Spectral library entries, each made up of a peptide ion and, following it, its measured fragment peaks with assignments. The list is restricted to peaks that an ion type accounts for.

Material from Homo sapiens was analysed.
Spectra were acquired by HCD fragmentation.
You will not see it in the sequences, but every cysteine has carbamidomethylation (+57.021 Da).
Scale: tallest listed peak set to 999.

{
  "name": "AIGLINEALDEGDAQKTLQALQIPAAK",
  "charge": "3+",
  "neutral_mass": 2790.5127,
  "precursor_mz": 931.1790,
  "mz": [101.072, 102.056, 129.102, 130.087, 141.103, 143.118, 147.113, 157.134, 169.097, 171.113, 185.129, 197.129, 200.103, 200.140, 201.123, 215.140, 218.150, 228.134, 240.135, 242.150, 244.093, 245.077, 284.196, 289.188, 300.155, 313.188, 315.130, 327.239, 355.234, 357.177, 368.229, 386.240, 428.214, 499.326, 627.384, 740.470, 811.510, 922.540, 939.551, 1052.639, 1153.697, 1162.601, 1281.785],
  "rel_int": [43, 27, 166, 39, 51, 88, 55, 507, 105, 56, 289, 36, 38, 40, 58, 27, 161, 52, 188, 642, 137, 30, 145, 69, 34, 49, 128, 325, 260, 39, 40, 999, 53, 99, 44, 53, 56, 28, 31, 42, 51, 28, 28],
  "label": ["imm Q", "imm E", "y1-H2O+", "y1-NH3+", "int. PA-CO", "int. IG-CO", "y1+", "a2+", "int. PA", "int. IG", "b2+", "int. TL-H2O", "int. AQ", "y2-H2O+", "y2-NH3+", "int. TL", "y2+", "int. IN", "int. PAA", "b3+", "int. NE", "int. DE", "int. IGL", "y3+", "int. ALD", "int. LQA", "int. NEA", "a4+", "b4+", "int. INE", "y4-H2O+", "y4+", "int. INEA", "y5+", "y6+", "y7+", "y8+", "y9-NH3+", "y9+", "y10+", "y11+", "y22++", "y12+"]
}
Estimated confidence: 99%